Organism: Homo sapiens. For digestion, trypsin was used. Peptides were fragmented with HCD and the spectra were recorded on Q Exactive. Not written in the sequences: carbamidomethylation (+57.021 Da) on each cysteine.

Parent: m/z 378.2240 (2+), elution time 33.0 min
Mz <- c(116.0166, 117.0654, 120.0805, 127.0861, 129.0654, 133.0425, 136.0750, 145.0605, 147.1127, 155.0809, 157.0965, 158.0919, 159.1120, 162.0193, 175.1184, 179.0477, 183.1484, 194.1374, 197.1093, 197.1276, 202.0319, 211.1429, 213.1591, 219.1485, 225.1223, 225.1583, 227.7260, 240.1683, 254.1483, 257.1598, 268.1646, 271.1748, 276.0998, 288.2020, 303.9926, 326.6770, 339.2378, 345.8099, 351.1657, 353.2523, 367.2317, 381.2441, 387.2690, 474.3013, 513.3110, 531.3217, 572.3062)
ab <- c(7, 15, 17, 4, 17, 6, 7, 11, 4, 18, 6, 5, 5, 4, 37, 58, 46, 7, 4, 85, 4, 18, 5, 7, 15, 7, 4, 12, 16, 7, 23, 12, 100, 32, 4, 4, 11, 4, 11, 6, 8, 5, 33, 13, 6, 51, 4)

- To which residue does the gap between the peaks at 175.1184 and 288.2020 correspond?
  gap=113.0836; residue=leucine or isoleucine (L/I); residue mass=113.0841

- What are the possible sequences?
  (-17.03)-QIGSVIR [99%]

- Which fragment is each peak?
  117.0654 (int. GS-CO), 145.0605 (int. GS), 158.0919 (y1-NH3), 175.1184 (y1), 197.1276 (a2), 213.1591 (int. VI), 225.1223 (b2), 254.1483 (a3), 257.1598 (y5-H2O^2), 271.1748 (y2-NH3), 288.2020 (y2), 351.1657 (b4-H2O), 387.2690 (y3), 474.3013 (y4), 513.3110 (y5-H2O), 531.3217 (y5)

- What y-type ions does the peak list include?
  y1, y2, y3, y4 and y5.

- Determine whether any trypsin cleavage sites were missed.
  Missed sites: 0.

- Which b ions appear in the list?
  b2.

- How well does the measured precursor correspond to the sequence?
  The computed m/z is 378.2241; the error is therefore -0.4 ppm.